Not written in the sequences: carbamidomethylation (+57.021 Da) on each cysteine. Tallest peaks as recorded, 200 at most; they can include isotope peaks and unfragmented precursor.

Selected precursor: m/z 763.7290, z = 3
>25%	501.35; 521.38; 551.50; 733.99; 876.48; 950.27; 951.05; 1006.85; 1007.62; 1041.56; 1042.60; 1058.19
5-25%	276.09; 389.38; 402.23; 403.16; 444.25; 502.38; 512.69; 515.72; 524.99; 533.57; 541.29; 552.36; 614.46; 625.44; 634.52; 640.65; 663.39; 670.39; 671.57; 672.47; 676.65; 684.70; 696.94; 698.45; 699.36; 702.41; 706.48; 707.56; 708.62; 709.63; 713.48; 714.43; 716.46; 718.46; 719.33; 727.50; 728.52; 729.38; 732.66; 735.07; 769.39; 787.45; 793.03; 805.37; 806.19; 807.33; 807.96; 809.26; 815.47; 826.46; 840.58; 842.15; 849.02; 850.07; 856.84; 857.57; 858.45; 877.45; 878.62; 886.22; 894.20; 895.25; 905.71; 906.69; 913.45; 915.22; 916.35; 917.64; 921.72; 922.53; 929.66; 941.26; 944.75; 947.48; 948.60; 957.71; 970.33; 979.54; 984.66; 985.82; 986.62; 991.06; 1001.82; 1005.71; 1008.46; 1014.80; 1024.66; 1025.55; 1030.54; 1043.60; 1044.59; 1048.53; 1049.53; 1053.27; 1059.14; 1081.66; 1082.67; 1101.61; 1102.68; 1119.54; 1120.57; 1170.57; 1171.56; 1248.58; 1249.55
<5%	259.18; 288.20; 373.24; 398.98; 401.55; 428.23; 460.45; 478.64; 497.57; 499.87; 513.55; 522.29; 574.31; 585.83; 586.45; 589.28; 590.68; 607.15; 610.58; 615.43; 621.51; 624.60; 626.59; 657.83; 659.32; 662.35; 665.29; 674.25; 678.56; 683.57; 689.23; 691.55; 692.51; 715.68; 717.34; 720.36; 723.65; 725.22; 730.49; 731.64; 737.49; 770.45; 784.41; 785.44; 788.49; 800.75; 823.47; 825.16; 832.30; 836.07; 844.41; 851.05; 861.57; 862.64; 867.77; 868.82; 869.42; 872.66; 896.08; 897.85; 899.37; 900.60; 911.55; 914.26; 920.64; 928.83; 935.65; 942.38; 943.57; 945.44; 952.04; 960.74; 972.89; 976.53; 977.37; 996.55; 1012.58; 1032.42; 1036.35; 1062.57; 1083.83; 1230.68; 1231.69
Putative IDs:
- IAFTTEAAAATAEPESNIVNIR	firm
Modifications: none; Formula: C99H161N27O35; Theoretical neutral mass: 2288.1648 Da; Precursor error: +0.1 ppm; Matched intensity: 34%; Bonds covered: 14 of 21; Species: Trypanosoma cruzi
Ion assignments:
y_2 288.20
y_3 402.23
y_4 501.35
y_4 iso1 502.38
b_11-H2O++ 515.72
y_9++ 521.38
b_12-H2O++ 551.50
y_5 614.46
y_13++ 707.56
y_6 728.52
y_6 iso1 729.38
y_14-H2O++ 733.99
b_8-H2O 787.45
b_8-H2O iso1 788.49
b_8 805.37
b_8 iso1 806.19
y_7 815.47
b_9 876.48
b_9 iso1 877.45
b_18++ 895.25
b_19++ 944.75
b_10 947.48
b_10 iso1 948.60
b_11-H2O 1030.54
y_9 1041.56
y_9 iso1 1042.60
b_11 1048.53
b_11 iso1 1049.53
y_20++ 1053.27
b_21++ 1058.19
b_12 1119.54
b_12 iso1 1120.57
y_10 1170.57
y_10 iso1 1171.56
b_13 1248.58
b_13 iso1 1249.55

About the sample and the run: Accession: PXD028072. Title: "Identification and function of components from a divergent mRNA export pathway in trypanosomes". Sample source (organism): Trypanosoma cruzi Dm28c. Conditions of this sample: strain: Dm28c; genotype: wild type. Enzymatic digestion was performed using trypsin. Spectrometer: LTQ Orbitrap XL ETD. Low-resolution MS/MS; allow 0.5 m/z on fragment masses.